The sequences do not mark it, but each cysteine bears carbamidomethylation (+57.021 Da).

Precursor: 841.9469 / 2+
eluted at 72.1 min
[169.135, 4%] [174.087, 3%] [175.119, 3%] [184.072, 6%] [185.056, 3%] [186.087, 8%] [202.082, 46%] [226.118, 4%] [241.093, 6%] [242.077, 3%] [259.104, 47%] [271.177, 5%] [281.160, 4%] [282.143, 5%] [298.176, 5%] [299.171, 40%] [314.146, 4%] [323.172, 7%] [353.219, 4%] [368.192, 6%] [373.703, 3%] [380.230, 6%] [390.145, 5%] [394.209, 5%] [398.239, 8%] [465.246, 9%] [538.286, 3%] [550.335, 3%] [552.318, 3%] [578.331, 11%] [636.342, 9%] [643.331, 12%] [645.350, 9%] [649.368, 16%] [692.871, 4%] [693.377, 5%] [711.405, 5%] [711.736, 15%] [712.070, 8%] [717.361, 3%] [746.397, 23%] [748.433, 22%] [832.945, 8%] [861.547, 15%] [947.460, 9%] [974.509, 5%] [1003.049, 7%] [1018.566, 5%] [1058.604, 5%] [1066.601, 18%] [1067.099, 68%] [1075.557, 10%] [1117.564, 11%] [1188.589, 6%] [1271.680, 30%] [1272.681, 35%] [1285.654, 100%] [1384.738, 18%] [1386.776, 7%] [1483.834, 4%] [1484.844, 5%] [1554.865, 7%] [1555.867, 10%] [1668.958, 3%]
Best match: QGIVPAGLTENELWR
ID confidence: 0.99
Could also be: -
Monoisotopic mass: 1681.8788 Da
Error: +0.3 ppm
Bonds covered: 7 of 14
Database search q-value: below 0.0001
Species: Mus musculus
Neutral mass: 1681.879 Da
What each peak is:
[169.135, 4%][unassigned] [174.087, 3%][unassigned] [175.119, 3%][y1] [184.072, 6%][unassigned] [185.056, 3%][unassigned] [186.087, 8%][b2] [202.082, 46%][unassigned] [226.118, 4%][int. PAG] [241.093, 6%][unassigned] [242.077, 3%][unassigned] [259.104, 47%][unassigned] [271.177, 5%][a3] [281.160, 4%][b3-H2O] [282.143, 5%][b3-NH3] [298.176, 5%][unassigned] [299.171, 40%][b3] [314.146, 4%][unassigned] [323.172, 7%][unassigned] [353.219, 4%][unassigned] [368.192, 6%][unassigned] [373.703, 3%][unassigned] [380.230, 6%][b4-H2O] [390.145, 5%][unassigned] [394.209, 5%][unassigned] [398.239, 8%][b4] [465.246, 9%][unassigned] [538.286, 3%][unassigned] [550.335, 3%][unassigned] [552.318, 3%][unassigned] [578.331, 11%][unassigned] [636.342, 9%][unassigned] [643.331, 12%][y11++] [645.350, 9%][unassigned] [649.368, 16%][unassigned] [692.871, 4%][y12++] [693.377, 5%][y12++ M+1] [711.405, 5%][unassigned] [711.736, 15%][unassigned] [712.070, 8%][unassigned] [717.361, 3%][y5] [746.397, 23%][unassigned] [748.433, 22%][unassigned] [832.945, 8%][prec-H2O++] [861.547, 15%][unassigned] [947.460, 9%][y7] [974.509, 5%][unassigned] [1003.049, 7%][unassigned] [1018.566, 5%][unassigned] [1058.604, 5%][unassigned] [1066.601, 18%][unassigned] [1067.099, 68%][unassigned] [1075.557, 10%][unassigned] [1117.564, 11%][y9] [1188.589, 6%][unassigned] [1271.680, 30%][unassigned] [1272.681, 35%][unassigned] [1285.654, 100%][y11] [1384.738, 18%][unassigned] [1386.776, 7%][unassigned] [1483.834, 4%][unassigned] [1484.844, 5%][unassigned] [1554.865, 7%][unassigned] [1555.867, 10%][unassigned] [1668.958, 3%][unassigned]
Probably mixed in: NSGMPPGAAAIAVLPVTLDTPMNRK (3+), giving 202.082 (b2) | 259.104 (b3) | 390.145 (b4) | 645.350 (y5) | 746.397 (y6) | 974.509 (y8) | 1075.557 (y9) | 1271.680 (y11) | 1483.834 (y13) | 1554.865 (y14)

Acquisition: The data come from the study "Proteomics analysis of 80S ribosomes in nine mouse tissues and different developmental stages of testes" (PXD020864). The sample was sourced from Mus musculus. Proteins were proteolysed with trypsin. Spectra were recorded on Orbitrap Fusion Lumos using HCD fragmentation.